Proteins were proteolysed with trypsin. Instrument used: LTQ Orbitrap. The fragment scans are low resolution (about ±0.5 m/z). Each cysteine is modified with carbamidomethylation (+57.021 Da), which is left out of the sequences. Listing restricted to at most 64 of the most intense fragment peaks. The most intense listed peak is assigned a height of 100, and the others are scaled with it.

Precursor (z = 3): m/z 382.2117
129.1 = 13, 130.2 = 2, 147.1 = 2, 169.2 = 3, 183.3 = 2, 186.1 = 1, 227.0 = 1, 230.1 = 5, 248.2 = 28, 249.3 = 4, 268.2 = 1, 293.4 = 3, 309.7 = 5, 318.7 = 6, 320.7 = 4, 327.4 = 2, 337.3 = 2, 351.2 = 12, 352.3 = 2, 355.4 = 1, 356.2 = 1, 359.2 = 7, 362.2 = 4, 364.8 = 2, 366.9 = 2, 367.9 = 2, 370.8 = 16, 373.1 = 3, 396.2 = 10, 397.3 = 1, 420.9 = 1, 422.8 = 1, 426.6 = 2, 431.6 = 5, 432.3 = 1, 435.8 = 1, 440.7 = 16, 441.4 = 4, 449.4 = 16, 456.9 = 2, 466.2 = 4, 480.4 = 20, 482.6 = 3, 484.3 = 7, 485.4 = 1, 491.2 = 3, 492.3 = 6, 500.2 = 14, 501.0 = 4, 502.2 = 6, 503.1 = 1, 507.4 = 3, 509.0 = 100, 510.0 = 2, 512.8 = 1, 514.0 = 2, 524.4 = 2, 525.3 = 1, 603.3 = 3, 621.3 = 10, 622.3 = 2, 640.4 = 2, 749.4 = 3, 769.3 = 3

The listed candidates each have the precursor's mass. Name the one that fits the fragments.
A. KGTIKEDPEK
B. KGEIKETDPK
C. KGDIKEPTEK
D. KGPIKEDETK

D, sequence KGPIKEDETK. In terms of matched b and y ions, the counts are 6 for A, 6 for B, 7 for C and 14 for D.

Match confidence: high, 99%
Fragment annotation: y1 at 147.1, y2 at 248.2, y4 at 492.3, y5 at 621.3, y6 at 749.4, y8++ at 480.4, y9++ at 509.0, b4 at 396.2, b5 at 524.4, b8++ at 449.4, y1-H2O at 129.1, y2-H2O at 230.1, y3-H2O at 359.2, b8-NH3++ or b8-H2O++ at 440.7, b9++ or y9-H2O++ at 500.2, b4 13C at 397.3, y5 13C at 622.3